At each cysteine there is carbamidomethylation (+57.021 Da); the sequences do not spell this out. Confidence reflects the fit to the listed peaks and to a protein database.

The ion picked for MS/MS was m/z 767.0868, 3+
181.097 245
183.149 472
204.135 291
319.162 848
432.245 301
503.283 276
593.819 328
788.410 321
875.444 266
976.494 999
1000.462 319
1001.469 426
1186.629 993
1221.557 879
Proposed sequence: STLLNTIAGLEPITSGDIAIN(+0.98)GK
Certainty: 0.90
Modifications: deamidation on N21
Chemical formula: C100H171N25O36
Matched intensity: 66%
Cleavages seen: 8 of 22
Protein match: Hypothetical ATP-binding ABC transporter protein (BruAb2_0540, Q578H7)
Location: 45-67
Taxon: Brucella abortus
Peak identities:
976.49,y10
1186.63,y12
319.16,y3
593.82,y12(2+)
788.41,y8
432.25,y4
204.14,y2
503.28,y5
875.44,y9

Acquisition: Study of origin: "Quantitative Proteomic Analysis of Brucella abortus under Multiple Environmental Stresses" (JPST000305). Species of origin: Brucella abortus. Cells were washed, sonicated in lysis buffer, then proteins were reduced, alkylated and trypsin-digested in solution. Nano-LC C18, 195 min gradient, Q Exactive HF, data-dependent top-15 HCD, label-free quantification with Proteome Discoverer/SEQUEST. The sample: strain: 104-M; material: cells. Cleavage enzyme: trypsin.